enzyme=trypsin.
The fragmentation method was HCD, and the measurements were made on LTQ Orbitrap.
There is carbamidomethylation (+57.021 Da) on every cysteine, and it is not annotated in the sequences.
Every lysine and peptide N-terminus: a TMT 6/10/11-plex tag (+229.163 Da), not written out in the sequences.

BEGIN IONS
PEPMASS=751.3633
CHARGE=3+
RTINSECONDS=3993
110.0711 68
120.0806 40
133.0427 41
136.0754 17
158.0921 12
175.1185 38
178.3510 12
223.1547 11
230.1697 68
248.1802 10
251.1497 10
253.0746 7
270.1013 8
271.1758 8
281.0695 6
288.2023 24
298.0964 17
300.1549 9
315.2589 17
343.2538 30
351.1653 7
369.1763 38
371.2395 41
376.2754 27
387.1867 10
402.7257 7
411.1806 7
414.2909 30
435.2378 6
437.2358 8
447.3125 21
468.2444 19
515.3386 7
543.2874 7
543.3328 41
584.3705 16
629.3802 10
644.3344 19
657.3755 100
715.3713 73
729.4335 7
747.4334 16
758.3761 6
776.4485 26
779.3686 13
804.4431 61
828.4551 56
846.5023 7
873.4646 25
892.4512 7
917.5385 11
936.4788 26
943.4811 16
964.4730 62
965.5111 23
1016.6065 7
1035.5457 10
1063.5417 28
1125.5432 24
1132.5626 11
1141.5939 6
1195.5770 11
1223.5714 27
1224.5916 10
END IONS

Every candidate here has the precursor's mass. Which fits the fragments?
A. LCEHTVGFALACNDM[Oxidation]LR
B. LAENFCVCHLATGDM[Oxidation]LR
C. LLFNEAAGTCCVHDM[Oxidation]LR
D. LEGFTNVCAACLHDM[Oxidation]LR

Candidate B. Compare the matched b and y ions: 4 for A, 13 for B, 6 for C and 4 for D.

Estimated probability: 0.99
Peak labels: {"175.12": "y1+", "288.20": "y2+", "435.24": "y3+", "779.37": "y7+", "892.45": "y8+", "343.25": "b1+", "414.29": "b2+", "543.33": "b3+", "657.38": "b4+", "804.44": "b5+", "964.47": "b6+", "1063.54": "b7+", "1223.57": "b8+", "158.09": "y1-NH3+", "271.18": "y2-NH3+", "371.24": "y3-CH4SO+", "543.29": "y5-CH4SO+", "644.33": "y6-CH4SO+", "715.37": "y7-CH4SO+", "828.46": "y8-CH4SO+", "965.51": "y9-CH4SO+", "1125.54": "y10-CH4SO+", "315.26": "a1+", "515.34": "a3+", "629.38": "a4+", "776.45": "a5+", "936.48": "a6+", "1035.55": "a7+", "1195.58": "a8+", "223.15": "int(HL-CO)", "251.15": "int(HL)", "270.10": "int(CH-CO)", "298.10": "int(CH)", "411.18": "int(CHL)", "110.07": "imm H", "120.08": "imm F", "133.04": "imm C(cam)", "230.17": "cleaved tag"}